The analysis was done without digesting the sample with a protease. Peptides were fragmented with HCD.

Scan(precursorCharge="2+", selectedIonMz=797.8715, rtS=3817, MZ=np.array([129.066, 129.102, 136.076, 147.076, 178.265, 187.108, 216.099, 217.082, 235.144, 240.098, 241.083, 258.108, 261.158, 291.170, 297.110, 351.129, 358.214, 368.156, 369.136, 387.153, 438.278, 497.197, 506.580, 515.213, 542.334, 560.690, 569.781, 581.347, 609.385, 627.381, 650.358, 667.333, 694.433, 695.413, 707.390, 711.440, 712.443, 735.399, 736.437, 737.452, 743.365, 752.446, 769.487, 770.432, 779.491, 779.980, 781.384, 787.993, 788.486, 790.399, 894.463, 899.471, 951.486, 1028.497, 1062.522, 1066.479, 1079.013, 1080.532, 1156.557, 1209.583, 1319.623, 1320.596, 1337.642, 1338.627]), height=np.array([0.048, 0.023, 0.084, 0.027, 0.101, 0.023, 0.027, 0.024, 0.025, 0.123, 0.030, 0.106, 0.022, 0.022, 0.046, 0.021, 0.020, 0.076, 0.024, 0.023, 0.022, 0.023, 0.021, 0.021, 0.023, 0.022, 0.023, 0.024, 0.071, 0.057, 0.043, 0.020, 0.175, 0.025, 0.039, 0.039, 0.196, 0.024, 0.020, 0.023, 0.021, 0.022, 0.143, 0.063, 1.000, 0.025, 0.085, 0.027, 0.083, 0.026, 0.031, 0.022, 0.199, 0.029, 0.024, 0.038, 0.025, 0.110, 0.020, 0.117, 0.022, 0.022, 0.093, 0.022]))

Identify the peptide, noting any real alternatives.
EQQEEGINRLTDY (confidence 99%)

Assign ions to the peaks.
951.486 y8; 240.098 b2-H2O; 1209.583 y10; 1080.532 y9; 258.108 b2; 1337.642 y11; 781.384 y6; 136.076 imm(Y); 368.156 b3-H2O; 297.110 y2; 1066.479 b9-H2O; 894.463 y7; 241.083 b2-NH3; 369.136 b3-NH3; 1062.522 y9-H2O; 497.197 b4-H2O; 387.153 int. QEE; 1319.623 y11-H2O; 1320.596 y11-NH3; 515.213 b4; 667.333 y5